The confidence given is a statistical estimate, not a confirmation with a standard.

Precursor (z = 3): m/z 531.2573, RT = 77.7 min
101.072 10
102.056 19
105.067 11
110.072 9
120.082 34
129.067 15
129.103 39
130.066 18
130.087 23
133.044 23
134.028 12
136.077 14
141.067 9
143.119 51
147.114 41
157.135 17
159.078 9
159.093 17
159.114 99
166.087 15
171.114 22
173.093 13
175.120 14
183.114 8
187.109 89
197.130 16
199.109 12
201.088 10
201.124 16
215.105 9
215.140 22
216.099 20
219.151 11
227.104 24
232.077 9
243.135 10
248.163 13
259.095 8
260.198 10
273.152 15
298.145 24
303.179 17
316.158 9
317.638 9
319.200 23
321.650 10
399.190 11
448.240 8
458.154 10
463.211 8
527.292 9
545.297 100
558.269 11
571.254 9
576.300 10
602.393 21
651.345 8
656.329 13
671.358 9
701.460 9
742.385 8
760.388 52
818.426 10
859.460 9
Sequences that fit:
1) SVQ[+0.9840]WC[+57.0215]AVSQPEATK, 99%
PTMs: deamidation on Q3 and carbamidomethylation on C5
Elemental formula: C68H106N18O24S
Precursor error: +9.6 ppm
Intensity explained: 65%
Source protein: Lactotransferrin (LTF, P02788)
Organism: Homo sapiens
Order not fixed by the main ion series: S1-V2, Q3-A6, S8-Q9
Ions assigned: 101.072 (Q immonium) | 102.056 (E immonium) | 129.103 (y1-H2O) | 130.087 (y1-NH3) | 133.044 (C(cam) immonium) | 143.119 (int. AV-CO) | 147.114 (y1) | 159.093 (W immonium) | 159.114 (a2) | 171.114 (int. AV) | 173.093 (int. AT) | 187.109 (b2) | 199.109 (int. PE-CO) | 201.088 (int. EA) | 216.099 (int. SQ) | 227.104 (int. PE) | 232.077 (int. C[+57.0215]A) | 248.163 (y2) | 273.152 (y5++) | 298.145 (b3-H2O) | 319.200 (y3) | 399.190 (int. PEAT) | 448.240 (y4) | 527.292 (y5-H2O) | 545.297 (y5) | 656.329 (y6-NH3) | 742.385 (y7-H2O) | 760.388 (y7) | 859.460 (y8)

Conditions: Species sampled: Homo sapiens. Sample conditions: method: Q Exactive, LC-MS/MS. The peptides come from proteins digested with trypsin. Note that fragmentation was by HCD.